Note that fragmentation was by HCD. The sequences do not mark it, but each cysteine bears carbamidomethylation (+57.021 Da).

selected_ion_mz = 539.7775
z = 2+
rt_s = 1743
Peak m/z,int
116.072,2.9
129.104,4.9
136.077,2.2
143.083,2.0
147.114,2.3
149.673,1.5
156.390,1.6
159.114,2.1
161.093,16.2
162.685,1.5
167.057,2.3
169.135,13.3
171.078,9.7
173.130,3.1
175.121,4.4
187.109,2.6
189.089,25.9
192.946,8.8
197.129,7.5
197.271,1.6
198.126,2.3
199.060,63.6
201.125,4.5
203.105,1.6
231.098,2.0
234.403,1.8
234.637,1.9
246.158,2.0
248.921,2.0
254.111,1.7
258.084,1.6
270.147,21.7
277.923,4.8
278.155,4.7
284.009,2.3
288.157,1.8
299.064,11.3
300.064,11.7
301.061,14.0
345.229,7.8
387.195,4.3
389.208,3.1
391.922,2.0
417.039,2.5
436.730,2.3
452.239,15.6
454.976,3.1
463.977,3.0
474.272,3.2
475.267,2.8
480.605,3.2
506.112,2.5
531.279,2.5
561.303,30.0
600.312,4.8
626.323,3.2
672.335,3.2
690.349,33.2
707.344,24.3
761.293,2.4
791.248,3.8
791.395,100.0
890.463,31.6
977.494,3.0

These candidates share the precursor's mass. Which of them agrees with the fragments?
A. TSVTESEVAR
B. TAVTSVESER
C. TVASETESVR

Best fit: A

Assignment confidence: very high
Peaks accounted for: y7 (791.395); y6 (690.349); y8 (890.463); y5 (561.303); b2 (189.089); b3-H2O (270.147); a2 (161.093); b2-H2O (171.078); y3 (345.229); VT internal (201.125); y1 (175.121); y7-H2O^2 (387.195); y4 (474.272); y6-H2O (672.335); b4 (389.208); VT-CO internal (173.130); y9 (977.494); SV internal (187.109); y8-H2O^2 (436.730); SV-CO internal (159.114); y2 (246.158); TE internal (231.098); b3 (288.157); TE-CO internal (203.105)